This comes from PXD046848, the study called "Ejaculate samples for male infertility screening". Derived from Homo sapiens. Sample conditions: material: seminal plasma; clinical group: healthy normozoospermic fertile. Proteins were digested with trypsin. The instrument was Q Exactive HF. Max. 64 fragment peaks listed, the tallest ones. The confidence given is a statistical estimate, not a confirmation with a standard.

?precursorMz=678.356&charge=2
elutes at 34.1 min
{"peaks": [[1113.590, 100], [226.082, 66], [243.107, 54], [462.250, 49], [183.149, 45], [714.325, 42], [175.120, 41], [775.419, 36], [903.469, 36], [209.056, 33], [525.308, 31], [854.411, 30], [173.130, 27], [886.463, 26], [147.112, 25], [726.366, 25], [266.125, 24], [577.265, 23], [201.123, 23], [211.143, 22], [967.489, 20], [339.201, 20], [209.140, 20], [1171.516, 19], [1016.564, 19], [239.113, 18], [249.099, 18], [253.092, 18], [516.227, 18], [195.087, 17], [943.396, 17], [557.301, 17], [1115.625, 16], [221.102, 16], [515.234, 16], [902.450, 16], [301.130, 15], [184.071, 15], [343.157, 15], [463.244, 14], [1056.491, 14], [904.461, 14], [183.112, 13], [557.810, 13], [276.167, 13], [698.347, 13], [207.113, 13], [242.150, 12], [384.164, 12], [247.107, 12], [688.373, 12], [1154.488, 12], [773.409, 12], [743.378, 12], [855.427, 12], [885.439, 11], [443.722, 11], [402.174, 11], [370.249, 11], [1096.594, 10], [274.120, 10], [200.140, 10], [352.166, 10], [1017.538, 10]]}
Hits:
* NQPLQSYHQLK, almost certain, 99%
Chemical formula: C60H94N18O18
Calculated mass: 1354.6993 Da
Bonds covered: 7 of 10
Source protein: Protein-glutamine gamma-glutamyltransferase 4 (TGM4, P49221)
Protein's organism: Homo sapiens
Termini: one end was not made by the enzyme
Order not shown by the fragments: N1-Q2, H8-L10
Assigned peaks: 147.112 y1 +K, 525.308 y4 +HQL, 688.373 y5 +Y, 775.419 y6 +S, 903.469 y7 +Q, 1016.564 y8 +L, 1113.590 y9 +P, 557.301 y9 2+, 243.107 b2 +NQ, 885.439 y7-H2O, 443.722 y7-NH3 2+, 1096.594 y9-NH3, 226.082 b2-NH3, 339.201 int. QPL